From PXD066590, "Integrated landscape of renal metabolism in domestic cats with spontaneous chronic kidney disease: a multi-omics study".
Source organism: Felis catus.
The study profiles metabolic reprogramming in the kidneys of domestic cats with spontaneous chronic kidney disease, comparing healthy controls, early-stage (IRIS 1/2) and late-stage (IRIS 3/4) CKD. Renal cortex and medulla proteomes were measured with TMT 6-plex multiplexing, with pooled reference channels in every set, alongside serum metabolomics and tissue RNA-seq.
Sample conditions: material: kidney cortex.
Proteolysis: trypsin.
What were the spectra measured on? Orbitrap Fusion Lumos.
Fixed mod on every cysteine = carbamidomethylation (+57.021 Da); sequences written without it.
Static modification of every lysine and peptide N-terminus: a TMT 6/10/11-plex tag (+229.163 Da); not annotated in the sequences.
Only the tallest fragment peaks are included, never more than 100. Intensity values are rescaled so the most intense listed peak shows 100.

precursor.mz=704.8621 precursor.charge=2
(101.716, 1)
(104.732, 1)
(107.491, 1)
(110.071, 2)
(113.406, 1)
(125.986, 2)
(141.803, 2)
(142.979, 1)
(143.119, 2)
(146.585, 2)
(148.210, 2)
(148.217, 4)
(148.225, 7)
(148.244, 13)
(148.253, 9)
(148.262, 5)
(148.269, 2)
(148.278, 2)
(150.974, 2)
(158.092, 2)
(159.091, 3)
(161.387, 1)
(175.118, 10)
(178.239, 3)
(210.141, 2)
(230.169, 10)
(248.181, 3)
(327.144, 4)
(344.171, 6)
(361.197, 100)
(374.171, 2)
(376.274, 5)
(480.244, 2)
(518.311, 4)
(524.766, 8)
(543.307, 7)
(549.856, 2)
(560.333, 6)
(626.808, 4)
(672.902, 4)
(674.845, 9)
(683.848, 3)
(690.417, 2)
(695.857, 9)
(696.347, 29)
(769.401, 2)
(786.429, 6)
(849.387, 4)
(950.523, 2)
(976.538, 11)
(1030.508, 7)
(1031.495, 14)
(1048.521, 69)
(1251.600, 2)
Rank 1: SSRPEFDWR
P(correct): 90%
Also possible: nothing close
PTMs: only the fixed ones
Chemical formula: C60[13C]4H94N17[15N]O18
Calculated mass: 1407.7098 Da
Precursor mass error: -0.1 ppm
Explained intensity: 70%
Organism: Felis catus
Order taken from the database: S1-R3, P4-E5, F6-D7
What each peak is: 158.09 [y1-NH3] | 159.09 [immonium W] | 175.12 [y1] | 230.17 [whole tag] | 344.17 [y2-NH3] | 361.20 [y2] | 374.17 [int PEF] | 524.77 [b7²⁺] | 543.31 [b3-NH3] | 560.33 [b3] | 695.86 [precursor-H2O²⁺] | 696.35 [precursor-NH3²⁺] | 769.40 [b5-NH3] | 786.43 [b5] | 849.39 [y6] | 1030.51 [b7-H2O] | 1031.50 [b7-NH3] | 1048.52 [b7]